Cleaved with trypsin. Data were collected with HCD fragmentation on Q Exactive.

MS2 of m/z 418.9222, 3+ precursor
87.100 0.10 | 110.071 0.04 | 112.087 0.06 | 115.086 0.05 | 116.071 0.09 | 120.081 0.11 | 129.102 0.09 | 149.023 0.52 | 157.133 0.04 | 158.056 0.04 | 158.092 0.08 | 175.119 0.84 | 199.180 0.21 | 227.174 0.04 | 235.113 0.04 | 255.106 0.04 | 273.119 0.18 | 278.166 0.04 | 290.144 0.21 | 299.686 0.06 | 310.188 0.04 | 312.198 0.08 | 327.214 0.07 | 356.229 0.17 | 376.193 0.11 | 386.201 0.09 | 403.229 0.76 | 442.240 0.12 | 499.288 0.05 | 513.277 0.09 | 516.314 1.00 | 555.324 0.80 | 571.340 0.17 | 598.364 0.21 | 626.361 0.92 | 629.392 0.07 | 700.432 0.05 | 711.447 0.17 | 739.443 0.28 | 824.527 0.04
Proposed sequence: IGRIDAILIDR
Match confidence: secure
Theoretical neutral mass: 1253.7456 Da
Precursor neutral mass: 1253.745 Da
Order not shown by the fragments: G2-R3, I4-D5
Fragment assignments: 112.087 is immonium R-17, 158.092 is y1-17, 175.119 is y1, 199.180 is int(IL-28), 227.174 is int(IL), 273.119 is y2-17, 278.166 is b5^2, 290.144 is y2, 310.188 is b3-17, 327.214 is b3, 386.201 is y3-17, 403.229 is y3, 442.240 is int(GRID), 499.288 is y4-17, 516.314 is y4, 555.324 is b5, 571.340 is y10^2, 598.364 is a6, 626.361 is b6, 629.392 is y5, 700.432 is y6, 711.447 is a7, 739.443 is b7